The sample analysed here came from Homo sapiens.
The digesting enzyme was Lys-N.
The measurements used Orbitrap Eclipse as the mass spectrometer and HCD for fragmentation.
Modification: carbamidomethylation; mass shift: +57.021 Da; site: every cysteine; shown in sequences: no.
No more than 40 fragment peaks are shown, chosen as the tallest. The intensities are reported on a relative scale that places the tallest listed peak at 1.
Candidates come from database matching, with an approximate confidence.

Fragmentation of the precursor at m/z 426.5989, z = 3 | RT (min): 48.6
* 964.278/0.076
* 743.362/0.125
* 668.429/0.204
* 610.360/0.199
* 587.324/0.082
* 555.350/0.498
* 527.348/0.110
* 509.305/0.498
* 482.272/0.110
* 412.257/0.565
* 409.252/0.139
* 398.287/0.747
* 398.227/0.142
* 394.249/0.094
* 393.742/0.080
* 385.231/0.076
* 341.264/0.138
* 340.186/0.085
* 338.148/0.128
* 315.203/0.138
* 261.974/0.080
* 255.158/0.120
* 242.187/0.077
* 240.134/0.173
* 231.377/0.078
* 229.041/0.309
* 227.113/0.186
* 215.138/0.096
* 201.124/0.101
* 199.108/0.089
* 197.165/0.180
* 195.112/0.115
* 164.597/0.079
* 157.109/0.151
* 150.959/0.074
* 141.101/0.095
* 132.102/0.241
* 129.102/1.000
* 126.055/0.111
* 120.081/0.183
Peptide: KLEAIITPPPAK
Confidence: 0.99
PTMs: none | Molecular formula: C60H104N14O16 | Calculated mass: 1276.7755 Da | Matched intensity: 44% | Backbone bonds with an ion: 6 of 11 | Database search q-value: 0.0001 | Measured neutral mass: 1276.775 Da
Ion assignments: y1-H2O (129.10), y2-NH3 (201.12), b2 (242.19), y5 2+ (255.16), y3 (315.20), y4 (412.26), y5 (509.31), b5 (555.35), y6 (610.36), b6 (668.43)